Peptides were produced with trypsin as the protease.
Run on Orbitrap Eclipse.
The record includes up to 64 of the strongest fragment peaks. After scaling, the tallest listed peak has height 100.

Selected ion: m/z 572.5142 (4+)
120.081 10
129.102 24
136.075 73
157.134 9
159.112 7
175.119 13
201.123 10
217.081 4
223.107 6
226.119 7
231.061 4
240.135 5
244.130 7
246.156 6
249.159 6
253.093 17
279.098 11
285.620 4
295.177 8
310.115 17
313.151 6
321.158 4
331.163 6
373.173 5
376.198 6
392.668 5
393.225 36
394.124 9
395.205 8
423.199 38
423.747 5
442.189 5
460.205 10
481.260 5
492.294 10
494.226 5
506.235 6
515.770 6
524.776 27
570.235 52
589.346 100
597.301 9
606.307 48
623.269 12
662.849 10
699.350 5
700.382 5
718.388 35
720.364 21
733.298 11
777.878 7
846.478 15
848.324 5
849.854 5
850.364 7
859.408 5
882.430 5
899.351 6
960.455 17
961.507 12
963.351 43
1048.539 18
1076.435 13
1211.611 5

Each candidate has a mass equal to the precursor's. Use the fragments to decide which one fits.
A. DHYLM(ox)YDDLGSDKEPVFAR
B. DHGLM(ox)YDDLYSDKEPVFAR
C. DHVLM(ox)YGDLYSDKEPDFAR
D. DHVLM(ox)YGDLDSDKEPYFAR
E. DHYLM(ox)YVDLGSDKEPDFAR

Option B. The counts of b and y ions that match are 15 for A, 29 for B, 4 for C, 4 for D and 4 for E.

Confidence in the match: 99%
Interpreted peaks:
- Imm-F, 120.08
- Imm-Y, 136.08
- y1, 175.12
- internal DD, 231.06
- internal DK, 244.13
- y2, 246.16
- b2, 253.09
- internal YD, 279.10
- b5^2, 285.62
- y5^2, 295.18
- b3, 310.12
- internal SDK-H2O, 313.15
- internal SDK, 331.16
- internal DKE, 373.17
- y3-NH3, 376.20
- y3, 393.23
- internal YDD, 394.12
- a4, 395.21
- b4, 423.20
- y7^2, 423.75
- internal SDKE, 460.21
- y8^2, 481.26
- y4, 492.29
- internal YSDK, 494.23
- b5-CH4SO, 506.24
- y9-H2O^2, 515.77
- y9^2, 524.78
- b5, 570.24
- y5, 589.35
- y10-H2O^2, 597.30
- y10^2, 606.31
- y11^2, 662.85
- y6-H2O, 700.38
- y6, 718.39
- y12^2, 720.36
- b6, 733.30
- y13^2, 777.88
- y7, 846.48
- b7, 848.32
- b14^2, 849.85
- y14^2, 859.41
- b8-CH4SO, 899.35
- y8, 961.51
- b8, 963.35
- y9, 1048.54
- b9, 1076.44
- y10, 1211.61